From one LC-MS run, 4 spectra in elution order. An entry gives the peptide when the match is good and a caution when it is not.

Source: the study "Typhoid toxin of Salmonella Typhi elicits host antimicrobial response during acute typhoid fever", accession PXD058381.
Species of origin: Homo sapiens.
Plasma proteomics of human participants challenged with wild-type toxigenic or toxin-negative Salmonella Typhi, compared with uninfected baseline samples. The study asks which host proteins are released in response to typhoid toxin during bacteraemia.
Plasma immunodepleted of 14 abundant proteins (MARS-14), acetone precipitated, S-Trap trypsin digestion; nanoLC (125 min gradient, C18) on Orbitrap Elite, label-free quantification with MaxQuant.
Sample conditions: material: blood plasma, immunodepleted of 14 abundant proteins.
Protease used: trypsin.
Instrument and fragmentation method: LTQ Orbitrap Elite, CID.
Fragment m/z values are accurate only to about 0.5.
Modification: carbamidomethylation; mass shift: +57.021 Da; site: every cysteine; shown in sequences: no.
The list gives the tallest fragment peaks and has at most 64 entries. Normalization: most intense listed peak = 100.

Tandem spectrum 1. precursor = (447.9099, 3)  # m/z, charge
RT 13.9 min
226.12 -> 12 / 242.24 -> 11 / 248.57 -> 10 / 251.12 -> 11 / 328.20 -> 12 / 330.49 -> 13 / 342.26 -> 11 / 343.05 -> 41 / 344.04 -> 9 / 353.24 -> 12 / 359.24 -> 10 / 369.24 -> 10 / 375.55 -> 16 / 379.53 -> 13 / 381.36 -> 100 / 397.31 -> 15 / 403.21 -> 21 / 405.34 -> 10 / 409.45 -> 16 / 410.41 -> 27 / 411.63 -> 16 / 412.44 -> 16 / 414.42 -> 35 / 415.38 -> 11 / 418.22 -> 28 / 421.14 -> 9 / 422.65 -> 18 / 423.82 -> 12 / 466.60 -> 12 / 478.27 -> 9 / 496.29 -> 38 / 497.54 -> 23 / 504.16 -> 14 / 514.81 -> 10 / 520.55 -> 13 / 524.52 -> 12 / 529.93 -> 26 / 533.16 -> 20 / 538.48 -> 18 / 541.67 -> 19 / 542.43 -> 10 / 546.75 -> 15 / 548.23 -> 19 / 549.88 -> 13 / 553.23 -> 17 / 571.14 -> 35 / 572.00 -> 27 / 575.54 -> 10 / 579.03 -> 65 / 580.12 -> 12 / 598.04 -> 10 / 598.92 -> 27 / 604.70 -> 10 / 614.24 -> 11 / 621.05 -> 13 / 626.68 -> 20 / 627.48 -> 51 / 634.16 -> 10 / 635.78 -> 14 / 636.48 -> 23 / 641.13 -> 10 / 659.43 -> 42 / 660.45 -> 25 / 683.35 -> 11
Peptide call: AETGD[Dehydrated]KVYVHLK (confidence 65%); else AET[Dehydrated]GDKVYVHLK (confidence 15%); else AE[Dehydrated]TGDKVYVHLK (confidence 5%)
The fragments leave the site open.
Ions assigned (best match):
226.12 -> 12 "?" / 242.24 -> 11 "?" / 248.57 -> 10 "?" / 251.12 -> 11 "?" / 328.20 -> 12 "?" / 330.49 -> 13 "?" / 342.26 -> 11 "?" / 343.05 -> 41 "?" / 344.04 -> 9 "?" / 353.24 -> 12 "?" / 359.24 -> 10 "b4" / 369.24 -> 10 "?" / 375.55 -> 16 "?" / 379.53 -> 13 "?" / 381.36 -> 100 "y10+++" / 397.31 -> 15 "y3" / 403.21 -> 21 "?" / 405.34 -> 10 "?" / 409.45 -> 16 "?" / 410.41 -> 27 "?" / 411.63 -> 16 "?" / 412.44 -> 16 "?" / 414.42 -> 35 "?" / 415.38 -> 11 "?" / 418.22 -> 28 "?" / 421.14 -> 9 "?" / 422.65 -> 18 "?" / 423.82 -> 12 "?" / 466.60 -> 12 "?" / 478.27 -> 9 "?" / 496.29 -> 38 "y4" / 497.54 -> 23 "?" / 504.16 -> 14 "?" / 514.81 -> 10 "?" / 520.55 -> 13 "?" / 524.52 -> 12 "?" / 529.93 -> 26 "?" / 533.16 -> 20 "?" / 538.48 -> 18 "?" / 541.67 -> 19 "?" / 542.43 -> 10 "?" / 546.75 -> 15 "?" / 548.23 -> 19 "?" / 549.88 -> 13 "?" / 553.23 -> 17 "?" / 571.14 -> 35 "y10++" / 572.00 -> 27 "?" / 575.54 -> 10 "?" / 579.03 -> 65 "?" / 580.12 -> 12 "?" / 598.04 -> 10 "?" / 598.92 -> 27 "?" / 604.70 -> 10 "?" / 614.24 -> 11 "?" / 621.05 -> 13 "?" / 626.68 -> 20 "?" / 627.48 -> 51 "?" / 634.16 -> 10 "?" / 635.78 -> 14 "?" / 636.48 -> 23 "?" / 641.13 -> 10 "?" / 659.43 -> 42 "y5" / 660.45 -> 25 "?" / 683.35 -> 11 "b7"

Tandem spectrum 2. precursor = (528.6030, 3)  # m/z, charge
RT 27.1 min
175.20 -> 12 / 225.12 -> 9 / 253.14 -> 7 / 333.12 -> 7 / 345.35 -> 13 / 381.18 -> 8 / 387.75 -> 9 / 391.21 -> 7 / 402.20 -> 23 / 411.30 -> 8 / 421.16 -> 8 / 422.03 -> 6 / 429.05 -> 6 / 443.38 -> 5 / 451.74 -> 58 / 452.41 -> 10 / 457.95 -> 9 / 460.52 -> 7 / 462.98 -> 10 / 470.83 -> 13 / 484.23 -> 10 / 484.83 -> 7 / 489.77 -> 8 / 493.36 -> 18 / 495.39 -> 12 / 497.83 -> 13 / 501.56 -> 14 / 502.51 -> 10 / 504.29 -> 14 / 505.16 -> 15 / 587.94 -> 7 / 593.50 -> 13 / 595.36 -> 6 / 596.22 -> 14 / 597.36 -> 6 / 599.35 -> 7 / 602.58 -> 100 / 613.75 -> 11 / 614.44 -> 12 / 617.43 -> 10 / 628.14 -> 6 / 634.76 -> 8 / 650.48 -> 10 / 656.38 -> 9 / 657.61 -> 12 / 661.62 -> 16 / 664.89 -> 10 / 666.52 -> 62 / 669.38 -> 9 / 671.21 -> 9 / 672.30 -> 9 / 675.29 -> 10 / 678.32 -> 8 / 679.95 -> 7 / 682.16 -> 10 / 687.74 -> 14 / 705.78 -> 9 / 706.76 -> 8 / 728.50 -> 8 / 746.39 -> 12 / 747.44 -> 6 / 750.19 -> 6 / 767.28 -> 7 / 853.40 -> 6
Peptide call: [Formyl]-SHKWDRELISER (confidence 75%); else S[Formyl]HKWDRELISER (confidence 10%)
The fragments leave the site open.
Ions assigned (best match):
175.20 -> 12 "y1" / 225.12 -> 9 "a2" / 253.14 -> 7 "b2" / 333.12 -> 7 "?" / 345.35 -> 13 "?" / 381.18 -> 8 "b3" / 387.75 -> 9 "?" / 391.21 -> 7 "y3" / 402.20 -> 23 "y9+++" / 411.30 -> 8 "?" / 421.16 -> 8 "?" / 422.03 -> 6 "?" / 429.05 -> 6 "?" / 443.38 -> 5 "?" / 451.74 -> 58 "y7++" / 452.41 -> 10 "?" / 457.95 -> 9 "?" / 460.52 -> 7 "?" / 462.98 -> 10 "?" / 470.83 -> 13 "?" / 484.23 -> 10 "b7++" / 484.83 -> 7 "?" / 489.77 -> 8 "?" / 493.36 -> 18 "?" / 495.39 -> 12 "?" / 497.83 -> 13 "?" / 501.56 -> 14 "?" / 502.51 -> 10 "?" / 504.29 -> 14 "y4" / 505.16 -> 15 "?" / 587.94 -> 7 "?" / 593.50 -> 13 "?" / 595.36 -> 6 "?" / 596.22 -> 14 "?" / 597.36 -> 6 "?" / 599.35 -> 7 "y5-H2O" / 602.58 -> 100 "y9++" / 613.75 -> 11 "?" / 614.44 -> 12 "?" / 617.43 -> 10 "y5" / 628.14 -> 6 "?" / 634.76 -> 8 "?" / 650.48 -> 10 "?" / 656.38 -> 9 "?" / 657.61 -> 12 "?" / 661.62 -> 16 "?" / 664.89 -> 10 "?" / 666.52 -> 62 "y10++" / 669.38 -> 9 "?" / 671.21 -> 9 "?" / 672.30 -> 9 "?" / 675.29 -> 10 "?" / 678.32 -> 8 "?" / 679.95 -> 7 "?" / 682.16 -> 10 "b5" / 687.74 -> 14 "?" / 705.78 -> 9 "?" / 706.76 -> 8 "?" / 728.50 -> 8 "?" / 746.39 -> 12 "y6" / 747.44 -> 6 "y6 M+1" / 750.19 -> 6 "?" / 767.28 -> 7 "?" / 853.40 -> 6 "?"

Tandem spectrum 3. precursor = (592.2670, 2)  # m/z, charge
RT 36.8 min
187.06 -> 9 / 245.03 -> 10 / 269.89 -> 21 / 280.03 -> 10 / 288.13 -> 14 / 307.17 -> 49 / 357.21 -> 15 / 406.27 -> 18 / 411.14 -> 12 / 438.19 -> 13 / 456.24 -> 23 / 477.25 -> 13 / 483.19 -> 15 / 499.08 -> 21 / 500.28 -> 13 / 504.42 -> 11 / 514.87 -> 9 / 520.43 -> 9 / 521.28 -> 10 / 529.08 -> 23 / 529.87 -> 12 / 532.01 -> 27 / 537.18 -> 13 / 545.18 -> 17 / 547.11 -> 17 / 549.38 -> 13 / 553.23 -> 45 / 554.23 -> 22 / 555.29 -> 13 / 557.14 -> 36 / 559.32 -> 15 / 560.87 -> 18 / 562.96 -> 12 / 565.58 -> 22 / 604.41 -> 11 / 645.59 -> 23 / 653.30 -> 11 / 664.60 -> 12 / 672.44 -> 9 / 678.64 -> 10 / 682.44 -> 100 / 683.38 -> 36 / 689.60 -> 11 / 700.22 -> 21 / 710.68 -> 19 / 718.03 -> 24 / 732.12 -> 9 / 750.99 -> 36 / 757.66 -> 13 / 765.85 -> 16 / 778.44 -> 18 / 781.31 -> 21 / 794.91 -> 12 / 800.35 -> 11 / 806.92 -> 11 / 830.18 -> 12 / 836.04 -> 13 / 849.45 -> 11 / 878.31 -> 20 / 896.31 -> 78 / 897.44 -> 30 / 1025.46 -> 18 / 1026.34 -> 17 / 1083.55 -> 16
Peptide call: TGES[Formyl]VEFVCK (confidence 90%)
Modified residues: formylation on S4 | Theoretical neutral mass: 1182.5227 Da | Backbone bonds with an ion: 7 of 9 | Stretches of unproven order: T1-G2, C9-K10
Ions assigned:
187.06 -> 9 "?" / 245.03 -> 10 "?" / 269.89 -> 21 "?" / 280.03 -> 10 "?" / 288.13 -> 14 "b3" / 307.17 -> 49 "y2" / 357.21 -> 15 "?" / 406.27 -> 18 "y3" / 411.14 -> 12 "?" / 438.19 -> 13 "?" / 456.24 -> 23 "?" / 477.25 -> 13 "?" / 483.19 -> 15 "?" / 499.08 -> 21 "?" / 500.28 -> 13 "?" / 504.42 -> 11 "?" / 514.87 -> 9 "?" / 520.43 -> 9 "?" / 521.28 -> 10 "?" / 529.08 -> 23 "?" / 529.87 -> 12 "?" / 532.01 -> 27 "?" / 537.18 -> 13 "?" / 545.18 -> 17 "?" / 547.11 -> 17 "?" / 549.38 -> 13 "?" / 553.23 -> 45 "y4" / 554.23 -> 22 "y4 M+1" / 555.29 -> 13 "?" / 557.14 -> 36 "?" / 559.32 -> 15 "?" / 560.87 -> 18 "?" / 562.96 -> 12 "?" / 565.58 -> 22 "?" / 604.41 -> 11 "?" / 645.59 -> 23 "?" / 653.30 -> 11 "?" / 664.60 -> 12 "?" / 672.44 -> 9 "?" / 678.64 -> 10 "?" / 682.44 -> 100 "y5" / 683.38 -> 36 "y5 M+1" / 689.60 -> 11 "?" / 700.22 -> 21 "?" / 710.68 -> 19 "?" / 718.03 -> 24 "?" / 732.12 -> 9 "?" / 750.99 -> 36 "?" / 757.66 -> 13 "?" / 765.85 -> 16 "?" / 778.44 -> 18 "b7" / 781.31 -> 21 "y6" / 794.91 -> 12 "?" / 800.35 -> 11 "?" / 806.92 -> 11 "?" / 830.18 -> 12 "?" / 836.04 -> 13 "?" / 849.45 -> 11 "?" / 878.31 -> 20 "?" / 896.31 -> 78 "y7" / 897.44 -> 30 "y7 M+1" / 1025.46 -> 18 "y8" / 1026.34 -> 17 "?" / 1083.55 -> 16 "?"

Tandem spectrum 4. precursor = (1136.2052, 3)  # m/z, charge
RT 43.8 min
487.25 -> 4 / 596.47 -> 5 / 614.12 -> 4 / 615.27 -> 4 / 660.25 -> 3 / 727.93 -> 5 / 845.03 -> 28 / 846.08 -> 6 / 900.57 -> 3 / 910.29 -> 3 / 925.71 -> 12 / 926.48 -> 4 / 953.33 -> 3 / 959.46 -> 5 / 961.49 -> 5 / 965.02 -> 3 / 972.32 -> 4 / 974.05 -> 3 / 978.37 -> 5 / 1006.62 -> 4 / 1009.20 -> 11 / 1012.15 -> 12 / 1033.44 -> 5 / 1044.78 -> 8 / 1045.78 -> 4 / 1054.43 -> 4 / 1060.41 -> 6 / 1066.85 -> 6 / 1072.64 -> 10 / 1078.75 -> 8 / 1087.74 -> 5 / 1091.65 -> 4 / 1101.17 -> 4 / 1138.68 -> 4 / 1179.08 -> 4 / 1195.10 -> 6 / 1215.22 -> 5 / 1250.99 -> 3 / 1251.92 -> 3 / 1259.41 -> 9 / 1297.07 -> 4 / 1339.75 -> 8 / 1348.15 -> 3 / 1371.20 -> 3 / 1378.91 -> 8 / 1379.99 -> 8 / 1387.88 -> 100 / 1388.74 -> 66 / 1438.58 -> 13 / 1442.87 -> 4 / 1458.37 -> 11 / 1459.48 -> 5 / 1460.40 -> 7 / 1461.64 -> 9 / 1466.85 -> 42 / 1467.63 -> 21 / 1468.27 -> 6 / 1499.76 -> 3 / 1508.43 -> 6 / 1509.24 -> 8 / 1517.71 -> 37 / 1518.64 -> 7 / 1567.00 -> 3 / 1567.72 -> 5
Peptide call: ATTVTGTPCQ[Deamidated]DWAAQEPHRHSIFTPETNPR (confidence 75%); else ATTVTGTPCQDWAAQ[Deamidated]EPHRHSIFTPETNPR (confidence 10%); else ATTVTGTPCQDWAAQEPHR[Deamidated]HSIFTPETNPR (confidence 5%)
The fragments leave the site open.
Ions assigned (best match):
487.25 -> 4 "y4" / 596.47 -> 5 "?" / 614.12 -> 4 "?" / 615.27 -> 4 "?" / 660.25 -> 3 "?" / 727.93 -> 5 "?" / 845.03 -> 28 "y14++" / 846.08 -> 6 "?" / 900.57 -> 3 "?" / 910.29 -> 3 "?" / 925.71 -> 12 "y23+++ or b25-NH3+++" / 926.48 -> 4 "?" / 953.33 -> 3 "?" / 959.46 -> 5 "?" / 961.49 -> 5 "y8" / 965.02 -> 3 "?" / 972.32 -> 4 "?" / 974.05 -> 3 "?" / 978.37 -> 5 "?" / 1006.62 -> 4 "?" / 1009.20 -> 11 "y17++" / 1012.15 -> 12 "y26+++" / 1033.44 -> 5 "?" / 1044.78 -> 8 "y18++" / 1045.78 -> 4 "?" / 1054.43 -> 4 "?" / 1060.41 -> 6 "?" / 1066.85 -> 6 "?" / 1072.64 -> 10 "?" / 1078.75 -> 8 "?" / 1087.74 -> 5 "?" / 1091.65 -> 4 "?" / 1101.17 -> 4 "?" / 1138.68 -> 4 "?" / 1179.08 -> 4 "?" / 1195.10 -> 6 "y20++" / 1215.22 -> 5 "?" / 1250.99 -> 3 "?" / 1251.92 -> 3 "?" / 1259.41 -> 9 "y21++" / 1297.07 -> 4 "b23++" / 1339.75 -> 8 "y22++" / 1348.15 -> 3 "?" / 1371.20 -> 3 "?" / 1378.91 -> 8 "?" / 1379.99 -> 8 "?" / 1387.88 -> 100 "y23++ or b25-NH3++" / 1388.74 -> 66 "?" / 1438.58 -> 13 "y24++" / 1442.87 -> 4 "?" / 1458.37 -> 11 "y25-H2O++" / 1459.48 -> 5 "?" / 1460.40 -> 7 "?" / 1461.64 -> 9 "b14" / 1466.85 -> 42 "y25++" / 1467.63 -> 21 "?" / 1468.27 -> 6 "?" / 1499.76 -> 3 "?" / 1508.43 -> 6 "?" / 1509.24 -> 8 "?" / 1517.71 -> 37 "y26++" / 1518.64 -> 7 "?" / 1567.00 -> 3 "?" / 1567.72 -> 5 "?"